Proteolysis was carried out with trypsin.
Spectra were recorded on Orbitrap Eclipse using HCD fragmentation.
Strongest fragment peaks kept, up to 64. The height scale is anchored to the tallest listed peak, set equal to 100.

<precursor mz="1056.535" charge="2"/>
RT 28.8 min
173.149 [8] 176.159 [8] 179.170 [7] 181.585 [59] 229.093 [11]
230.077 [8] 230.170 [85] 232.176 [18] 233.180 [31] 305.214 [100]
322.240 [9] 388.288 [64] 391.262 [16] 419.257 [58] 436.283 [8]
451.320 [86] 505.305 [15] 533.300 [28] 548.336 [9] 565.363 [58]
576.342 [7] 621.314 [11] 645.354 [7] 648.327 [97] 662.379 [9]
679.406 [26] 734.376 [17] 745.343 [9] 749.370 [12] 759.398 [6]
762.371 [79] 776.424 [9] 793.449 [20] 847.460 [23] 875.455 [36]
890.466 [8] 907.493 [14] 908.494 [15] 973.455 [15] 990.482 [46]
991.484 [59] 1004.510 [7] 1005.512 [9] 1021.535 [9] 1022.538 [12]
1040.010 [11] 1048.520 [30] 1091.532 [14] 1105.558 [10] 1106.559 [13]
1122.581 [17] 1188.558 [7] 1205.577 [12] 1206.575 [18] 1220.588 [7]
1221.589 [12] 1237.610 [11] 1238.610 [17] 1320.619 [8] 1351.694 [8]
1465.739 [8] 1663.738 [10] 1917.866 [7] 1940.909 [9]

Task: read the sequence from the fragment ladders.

Precursor record: m/z 1056.535 | charge 2+ | neutral mass 2111.055 Da.

y fragments, read from the C-terminus, starting with one water and one proton (19.018):
y1 451.320: +432.302 = K(+304.21)
y2 565.363: +114.043 = N
y3 679.406: +114.043 = N
y4 793.449: +114.043 = N
y5 907.493: +114.044 = N
y6 1021.535: +114.042 = N
y7 1122.581: +101.046 = T
y8 1237.610: +115.029 = D
From the final y ion to the full peptide (MH+): 874.45 = a stretch that the mass alone does not identify

b ladder as read from the N-terminus, with a proton (1.007) as the base:
b1 419.257: +418.250 = N with the terminal +304.21
b2 533.300: +114.043 = N
b3 648.327: +115.027 = D
b4 762.371: +114.044 = N
b5 875.455: +113.084 = L/I
b6 990.482: +115.027 = D
b7 1091.532: +101.050 = T
b8 1205.577: +114.045 = N

Peptide: [TMTpro]-NNDNIDTNNNNNK[TMTpro] | calculated mass: 2111.049 Da. These steps cannot tell L from I.

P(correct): 99%
Ion assignments: 229.093 -> NN internal, 230.077 -> ND internal, 305.214 -> tag ion, 391.262 -> a1, 419.257 -> b1, 451.320 -> y1, 505.305 -> a2, 533.300 -> b2, 548.336 -> y2-NH3, 565.363 -> y2, 648.327 -> b3, 662.379 -> y3-NH3, 679.406 -> y3, 734.376 -> a4, 745.343 -> b4-NH3, 762.371 -> b4, 776.424 -> y4-NH3, 793.449 -> y4, 847.460 -> a5, 875.455 -> b5, 890.466 -> y5-NH3, 907.493 -> y5, 908.494 -> y5 isotope, 973.455 -> b6-NH3, 990.482 -> b6, 1004.510 -> y6-NH3, 1005.512 -> y6-NH3 isotope, 1021.535 -> y6, 1022.538 -> y6 isotope, 1091.532 -> b7, 1105.558 -> y7-NH3, 1106.559 -> y7-NH3 isotope, 1122.581 -> y7, 1205.577 -> b8, 1220.588 -> y8-NH3, 1237.610 -> y8